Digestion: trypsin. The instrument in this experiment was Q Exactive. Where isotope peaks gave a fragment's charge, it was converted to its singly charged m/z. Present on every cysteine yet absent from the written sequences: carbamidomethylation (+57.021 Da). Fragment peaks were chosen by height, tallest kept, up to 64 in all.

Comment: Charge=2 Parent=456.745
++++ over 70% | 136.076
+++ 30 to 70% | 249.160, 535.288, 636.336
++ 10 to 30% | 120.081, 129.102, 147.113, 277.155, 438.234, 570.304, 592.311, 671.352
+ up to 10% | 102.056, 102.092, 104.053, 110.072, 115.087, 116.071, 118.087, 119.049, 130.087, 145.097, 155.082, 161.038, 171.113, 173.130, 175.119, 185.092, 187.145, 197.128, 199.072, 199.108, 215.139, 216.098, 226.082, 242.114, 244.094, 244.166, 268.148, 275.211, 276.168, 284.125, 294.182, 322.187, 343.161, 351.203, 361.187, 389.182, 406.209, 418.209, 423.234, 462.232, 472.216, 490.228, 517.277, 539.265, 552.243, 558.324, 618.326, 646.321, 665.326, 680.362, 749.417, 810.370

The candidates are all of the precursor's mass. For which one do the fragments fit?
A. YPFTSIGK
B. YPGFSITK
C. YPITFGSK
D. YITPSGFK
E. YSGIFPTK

Chosen: D (YITPSGFK).

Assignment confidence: confident
Fragment matches: 120.081 is imm F, 129.102 is y1-H2O, 130.087 is y1-NH3, 136.076 is imm Y, 147.113 is y1, 171.113 is int TP-CO, 185.092 is int PS, 187.145 is int IT-CO, 197.128 is int IT-H2O, 199.108 is int TP, 215.139 is int IT, 242.114 is int PSG, 249.160 is a2, 268.148 is y5++, 277.155 is b2, 294.182 is y2, 343.161 is int TPSG, 351.203 is y3, 389.182 is int PSGF, 438.234 is y4, 517.277 is y5-H2O, 535.288 is y5, 618.326 is y6-H2O, 636.336 is y6, 749.417 is y7